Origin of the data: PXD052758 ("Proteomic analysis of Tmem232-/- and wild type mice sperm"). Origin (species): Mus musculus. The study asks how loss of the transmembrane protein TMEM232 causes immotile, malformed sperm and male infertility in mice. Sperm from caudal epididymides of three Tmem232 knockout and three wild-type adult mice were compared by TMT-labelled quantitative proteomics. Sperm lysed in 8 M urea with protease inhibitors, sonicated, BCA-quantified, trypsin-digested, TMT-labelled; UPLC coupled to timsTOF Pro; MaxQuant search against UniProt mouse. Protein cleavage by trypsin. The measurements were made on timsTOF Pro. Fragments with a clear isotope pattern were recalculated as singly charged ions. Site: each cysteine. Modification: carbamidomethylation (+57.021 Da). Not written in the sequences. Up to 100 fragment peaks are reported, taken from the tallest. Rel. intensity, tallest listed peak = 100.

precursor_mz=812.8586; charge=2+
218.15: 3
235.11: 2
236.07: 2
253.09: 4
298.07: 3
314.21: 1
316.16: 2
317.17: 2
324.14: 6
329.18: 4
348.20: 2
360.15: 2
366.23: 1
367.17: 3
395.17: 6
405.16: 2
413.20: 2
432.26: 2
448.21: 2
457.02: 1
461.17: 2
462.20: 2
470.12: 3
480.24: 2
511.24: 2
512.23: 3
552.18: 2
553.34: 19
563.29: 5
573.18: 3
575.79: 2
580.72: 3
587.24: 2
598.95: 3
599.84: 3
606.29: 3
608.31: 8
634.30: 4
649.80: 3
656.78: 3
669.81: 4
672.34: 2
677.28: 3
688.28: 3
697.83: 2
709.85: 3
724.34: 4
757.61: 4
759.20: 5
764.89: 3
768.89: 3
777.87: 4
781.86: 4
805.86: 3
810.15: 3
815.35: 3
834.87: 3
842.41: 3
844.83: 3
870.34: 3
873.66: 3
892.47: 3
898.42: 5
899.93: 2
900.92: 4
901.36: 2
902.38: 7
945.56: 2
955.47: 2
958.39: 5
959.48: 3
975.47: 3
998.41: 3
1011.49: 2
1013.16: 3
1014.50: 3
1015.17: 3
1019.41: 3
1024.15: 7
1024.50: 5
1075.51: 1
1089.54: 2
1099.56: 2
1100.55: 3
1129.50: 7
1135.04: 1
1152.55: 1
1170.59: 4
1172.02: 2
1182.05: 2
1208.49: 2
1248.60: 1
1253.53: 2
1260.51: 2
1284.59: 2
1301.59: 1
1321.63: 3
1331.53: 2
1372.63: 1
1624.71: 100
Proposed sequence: HDAATCFVDAGN(deam)AFK
Probability: 0.65
Fragment matches: 1624.71 [precursor], 608.31 [y6], 902.38 [b8], 1129.50 [y10], 395.17 [b4], 253.09 [b2], 480.24 [y4], 348.20 [y3-NH3], 1331.53 [b13], 1260.51 [b12], 1301.59 [y12], 1372.63 [y13]